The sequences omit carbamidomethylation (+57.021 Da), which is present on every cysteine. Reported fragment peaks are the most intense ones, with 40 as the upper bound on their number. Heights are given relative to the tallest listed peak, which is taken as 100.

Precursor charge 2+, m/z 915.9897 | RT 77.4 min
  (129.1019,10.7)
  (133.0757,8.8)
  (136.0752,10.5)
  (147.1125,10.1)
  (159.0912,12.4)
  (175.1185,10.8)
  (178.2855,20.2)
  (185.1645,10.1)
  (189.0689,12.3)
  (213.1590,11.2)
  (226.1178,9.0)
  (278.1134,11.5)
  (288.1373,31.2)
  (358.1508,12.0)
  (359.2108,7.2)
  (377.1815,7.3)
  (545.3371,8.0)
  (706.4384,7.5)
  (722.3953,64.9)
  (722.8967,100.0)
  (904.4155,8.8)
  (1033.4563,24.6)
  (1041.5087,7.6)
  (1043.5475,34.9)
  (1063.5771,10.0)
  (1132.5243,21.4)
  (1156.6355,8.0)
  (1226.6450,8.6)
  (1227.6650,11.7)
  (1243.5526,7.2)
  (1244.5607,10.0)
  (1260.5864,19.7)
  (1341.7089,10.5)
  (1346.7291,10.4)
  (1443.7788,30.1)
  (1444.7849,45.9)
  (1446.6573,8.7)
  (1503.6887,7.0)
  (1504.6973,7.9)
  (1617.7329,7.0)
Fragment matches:
mz,ion
1043.5475,y10
1227.6650,y12
278.1134,b2
175.1185,y1
136.0752,imm(Y)
1341.7089,y13
545.3371,y5
1156.6355,y11
377.1815,b3
Top hit: YNVINALPNTADSLIGR (confident, 99%)
Modifications: none; Molecular formula: C80H131N23O26; Mass error: +0.7 ppm; Share of listed intensity explained: 17%; Bond coverage: 8 of 16; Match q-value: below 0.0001; Protein: Protein FAM135A (FAM135A, Q9P2D6); Species: Homo sapiens

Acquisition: The material is from Homo sapiens. Recorded for this sample: strain: U2OS; material: cells; genotype: overexpression of TMEM55B-GFP; extract: GFP immunoprecipitation, gel bands. Protease used: trypsin. The fragmentation method was HCD, and the measurements were made on Orbitrap Fusion Lumos.